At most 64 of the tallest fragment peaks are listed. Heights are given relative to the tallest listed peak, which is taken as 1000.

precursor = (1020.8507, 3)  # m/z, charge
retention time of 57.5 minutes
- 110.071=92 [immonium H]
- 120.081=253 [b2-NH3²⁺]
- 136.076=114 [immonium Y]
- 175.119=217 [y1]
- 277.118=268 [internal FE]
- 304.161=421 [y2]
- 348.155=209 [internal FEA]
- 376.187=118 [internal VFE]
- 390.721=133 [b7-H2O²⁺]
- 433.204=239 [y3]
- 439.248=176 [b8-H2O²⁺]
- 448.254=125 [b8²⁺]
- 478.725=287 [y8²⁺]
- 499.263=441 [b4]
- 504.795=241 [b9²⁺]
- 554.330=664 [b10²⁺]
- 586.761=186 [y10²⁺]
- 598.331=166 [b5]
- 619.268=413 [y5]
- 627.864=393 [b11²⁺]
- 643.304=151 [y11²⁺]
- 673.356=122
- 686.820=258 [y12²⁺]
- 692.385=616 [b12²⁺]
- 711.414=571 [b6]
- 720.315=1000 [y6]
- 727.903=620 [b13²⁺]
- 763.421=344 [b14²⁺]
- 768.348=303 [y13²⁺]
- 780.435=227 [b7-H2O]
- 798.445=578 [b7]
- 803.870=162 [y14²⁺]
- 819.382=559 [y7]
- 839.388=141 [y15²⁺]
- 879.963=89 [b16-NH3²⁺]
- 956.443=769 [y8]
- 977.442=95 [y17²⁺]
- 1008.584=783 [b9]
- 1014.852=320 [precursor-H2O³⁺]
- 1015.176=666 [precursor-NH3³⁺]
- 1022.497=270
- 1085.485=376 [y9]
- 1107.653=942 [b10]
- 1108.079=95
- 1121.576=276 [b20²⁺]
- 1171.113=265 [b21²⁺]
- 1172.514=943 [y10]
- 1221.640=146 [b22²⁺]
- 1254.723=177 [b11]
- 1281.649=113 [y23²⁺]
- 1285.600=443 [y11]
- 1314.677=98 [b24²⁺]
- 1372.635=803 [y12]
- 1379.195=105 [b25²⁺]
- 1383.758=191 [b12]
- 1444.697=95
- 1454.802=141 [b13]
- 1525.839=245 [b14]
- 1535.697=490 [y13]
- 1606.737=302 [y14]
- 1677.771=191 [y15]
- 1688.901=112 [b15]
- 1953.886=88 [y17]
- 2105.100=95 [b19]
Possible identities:
1) RVQDVISPIVFEAAYSLSEHVTGEEER [firm, 99%]
Elemental formula: C134H210N36O46 | Calculated mass: 3059.5200 Da | Matched intensity: 97% | Bonds covered: 22 of 26 | Neutral mass: 3059.530 Da

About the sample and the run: The sample is from Homo sapiens. The peptides result from digestion with trypsin. Method used for fragmentation: HCD.